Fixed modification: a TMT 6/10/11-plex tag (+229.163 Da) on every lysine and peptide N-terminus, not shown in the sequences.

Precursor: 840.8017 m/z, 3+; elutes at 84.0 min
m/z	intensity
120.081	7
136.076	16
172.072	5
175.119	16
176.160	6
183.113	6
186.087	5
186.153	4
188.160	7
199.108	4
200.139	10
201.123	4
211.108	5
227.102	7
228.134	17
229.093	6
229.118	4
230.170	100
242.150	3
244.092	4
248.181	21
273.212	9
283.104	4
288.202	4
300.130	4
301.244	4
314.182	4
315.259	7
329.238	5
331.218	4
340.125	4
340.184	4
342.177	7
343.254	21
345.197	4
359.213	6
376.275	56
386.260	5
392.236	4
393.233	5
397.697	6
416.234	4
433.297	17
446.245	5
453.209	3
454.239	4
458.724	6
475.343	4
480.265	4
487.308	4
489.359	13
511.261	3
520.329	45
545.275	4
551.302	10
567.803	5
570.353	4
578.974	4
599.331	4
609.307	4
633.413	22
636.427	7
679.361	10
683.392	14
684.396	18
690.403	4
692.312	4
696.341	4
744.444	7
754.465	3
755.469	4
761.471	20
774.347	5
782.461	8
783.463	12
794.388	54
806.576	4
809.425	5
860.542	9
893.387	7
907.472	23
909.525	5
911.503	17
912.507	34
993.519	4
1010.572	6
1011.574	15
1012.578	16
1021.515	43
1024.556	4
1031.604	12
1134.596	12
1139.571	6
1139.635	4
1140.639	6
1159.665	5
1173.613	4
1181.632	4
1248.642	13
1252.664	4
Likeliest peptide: YSAQDININIQGNVQISGK
ID confidence: near certain
Mods: only the fixed ones | Monoisotopic mass: 2519.3749 Da | Mass error: +3.3 ppm | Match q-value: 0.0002 | Protein: Apolipophorins (apolpp, Q9V496) | Species: Drosophila melanogaster | Neutral mass: 2519.383 Da | Residues the ladder does not order: G12-N13
Interpreted peaks: 136.076 (imm. Y) | 172.072 (int. GN) | 183.113 (int. IS-H2O) | 186.087 (int. QG) | 200.139 (int. IN-CO) | 201.123 (int. IS) | 228.134 (int. IN) | 229.118 (int. DI) | 230.170 (tag ion) | 242.150 (int. IQ) | 244.092 (int. QD) | 300.130 (int. QGN) | 342.177 (int. NIN) | 376.275 (y1) | 393.233 (b1) | 433.297 (y2) | 480.265 (b2) | 520.329 (y3) | 551.302 (b3) | 633.413 (y4) | 679.361 (b4) | 744.444 (y5-NH3) | 761.471 (y5) | 794.388 (b5) | 860.542 (y6) | 907.472 (b6) | 912.507 (y15-H2O++) | 993.519 (a7) | 1021.515 (b7) | 1031.604 (y8) | 1134.596 (b8) | 1159.665 (y9) | 1248.642 (b9)

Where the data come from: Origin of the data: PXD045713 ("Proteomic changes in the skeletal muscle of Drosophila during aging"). Species of origin: Drosophila melanogaster. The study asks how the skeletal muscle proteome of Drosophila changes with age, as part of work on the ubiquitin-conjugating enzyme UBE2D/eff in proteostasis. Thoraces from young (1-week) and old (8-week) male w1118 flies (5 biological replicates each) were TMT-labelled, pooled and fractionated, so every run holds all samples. Digest: trypsin. The instrument was Orbitrap Fusion, and the fragmentation method was HCD.